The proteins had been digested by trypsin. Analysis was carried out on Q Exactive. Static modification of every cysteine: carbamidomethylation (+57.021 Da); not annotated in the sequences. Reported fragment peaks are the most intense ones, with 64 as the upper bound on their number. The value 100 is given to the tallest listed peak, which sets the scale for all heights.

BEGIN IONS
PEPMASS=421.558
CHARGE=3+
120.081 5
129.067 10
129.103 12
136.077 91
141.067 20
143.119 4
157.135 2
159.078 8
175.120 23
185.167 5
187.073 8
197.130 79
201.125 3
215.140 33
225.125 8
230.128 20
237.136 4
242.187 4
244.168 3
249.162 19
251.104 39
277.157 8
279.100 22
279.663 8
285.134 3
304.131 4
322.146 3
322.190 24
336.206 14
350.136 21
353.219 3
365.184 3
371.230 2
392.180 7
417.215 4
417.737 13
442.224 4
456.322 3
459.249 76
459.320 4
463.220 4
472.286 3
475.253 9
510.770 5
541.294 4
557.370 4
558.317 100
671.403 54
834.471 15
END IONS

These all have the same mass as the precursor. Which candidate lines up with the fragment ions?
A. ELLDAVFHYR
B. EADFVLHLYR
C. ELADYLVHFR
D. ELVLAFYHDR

Choose C, ELADYLVHFR. Matched b and y ions: 2 for A, 1 for B, 12 for C and 2 for D.

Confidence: almost certain
Fragment ions: 120.08 is Imm-F, 136.08 is Imm-Y, 159.08 is int(AD-CO), 175.12 is y1, 187.07 is int(AD), 215.14 is a2, 225.13 is b2-H2O, 230.13 is y3^2, 237.14 is int(VH), 249.16 is int(YL-CO), 251.10 is int(DY-CO), 277.16 is int(YL), 279.10 is int(DY), 279.66 is y4^2, 285.13 is int(HF), 322.19 is y2, 336.21 is y5^2, 350.14 is int(ADY), 417.74 is y6^2, 442.22 is y3-NH3, 459.25 is y3, 463.22 is int(LADY), 475.25 is y7^2, 510.77 is y8^2, 541.29 is y4-NH3, 558.32 is y4, 671.40 is y5, 834.47 is y6